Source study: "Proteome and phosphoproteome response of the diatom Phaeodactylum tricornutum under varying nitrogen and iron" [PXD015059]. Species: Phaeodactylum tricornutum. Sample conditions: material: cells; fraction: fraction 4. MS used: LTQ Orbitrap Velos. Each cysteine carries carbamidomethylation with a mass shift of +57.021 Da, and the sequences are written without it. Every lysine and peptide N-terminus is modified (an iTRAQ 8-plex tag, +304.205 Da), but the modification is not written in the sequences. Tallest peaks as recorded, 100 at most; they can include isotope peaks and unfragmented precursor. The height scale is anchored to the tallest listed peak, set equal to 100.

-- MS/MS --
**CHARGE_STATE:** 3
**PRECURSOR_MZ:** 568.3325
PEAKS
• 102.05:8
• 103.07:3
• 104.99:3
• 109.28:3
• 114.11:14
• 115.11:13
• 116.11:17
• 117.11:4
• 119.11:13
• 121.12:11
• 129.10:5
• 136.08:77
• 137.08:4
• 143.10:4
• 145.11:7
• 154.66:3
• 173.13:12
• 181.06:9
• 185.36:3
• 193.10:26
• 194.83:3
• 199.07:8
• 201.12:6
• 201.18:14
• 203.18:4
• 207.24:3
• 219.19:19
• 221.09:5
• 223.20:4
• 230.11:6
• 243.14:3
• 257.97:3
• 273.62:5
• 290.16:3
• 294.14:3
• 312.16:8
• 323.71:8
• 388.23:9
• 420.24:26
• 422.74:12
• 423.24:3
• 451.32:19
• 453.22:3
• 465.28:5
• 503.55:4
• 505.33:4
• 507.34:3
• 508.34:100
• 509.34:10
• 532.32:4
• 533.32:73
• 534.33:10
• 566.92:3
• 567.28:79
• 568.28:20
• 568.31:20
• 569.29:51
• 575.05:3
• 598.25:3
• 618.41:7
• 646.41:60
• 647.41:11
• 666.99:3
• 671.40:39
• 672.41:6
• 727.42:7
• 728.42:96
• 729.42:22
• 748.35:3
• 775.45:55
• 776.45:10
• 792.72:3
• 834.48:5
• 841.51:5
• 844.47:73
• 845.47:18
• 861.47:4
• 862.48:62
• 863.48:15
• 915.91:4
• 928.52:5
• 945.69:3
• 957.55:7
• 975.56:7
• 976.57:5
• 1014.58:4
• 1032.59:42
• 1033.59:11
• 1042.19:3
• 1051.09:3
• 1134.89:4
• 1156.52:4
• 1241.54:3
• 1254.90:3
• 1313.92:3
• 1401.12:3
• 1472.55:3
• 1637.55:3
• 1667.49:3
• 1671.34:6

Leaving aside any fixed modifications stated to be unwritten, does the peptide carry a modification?
None.

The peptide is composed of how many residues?
The peptide has 10 residues.

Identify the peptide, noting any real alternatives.
DLLESLGYGK (confidence 0.99)

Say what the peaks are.
102.05 immonium E, 114.11 reporter ion, 115.11 reporter ion, 116.11 reporter ion, 117.11 reporter ion, 119.11 reporter ion, 121.12 reporter ion, 136.08 immonium Y, 137.08 immonium Y isotope, 173.13 internal SL-28, 193.10 internal GY-28, 201.12 internal SL, 221.09 internal GY, 243.14 internal LE, 420.24 b1, 451.32 y1, 505.33 a2, 508.34 y2, 509.34 y2 isotope, 533.32 b2, 534.33 b2 isotope, 618.41 a3, 646.41 b3, 647.41 b3 isotope, 671.40 y3, 672.41 y3 isotope, 728.42 y4, 729.42 y4 isotope, 775.45 b4, 776.45 b4 isotope, 834.48 a5, 841.51 y5, 844.47 b5-18, 845.47 b5-18 isotope, 862.48 b5, 863.48 b5 isotope, 957.55 b6-18, 975.56 b6, 976.57 b6 isotope, 1014.58 b7-18, 1032.59 b7, 1033.59 b7 isotope

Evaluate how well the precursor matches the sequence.
Error -0.3 ppm vs. calculated m/z 568.3327.

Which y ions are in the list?
y1, y2, y3, y4 and y5.

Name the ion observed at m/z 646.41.
Identity of m/z 646.41: b3 - the first 3 residues (DLL), charge 1+.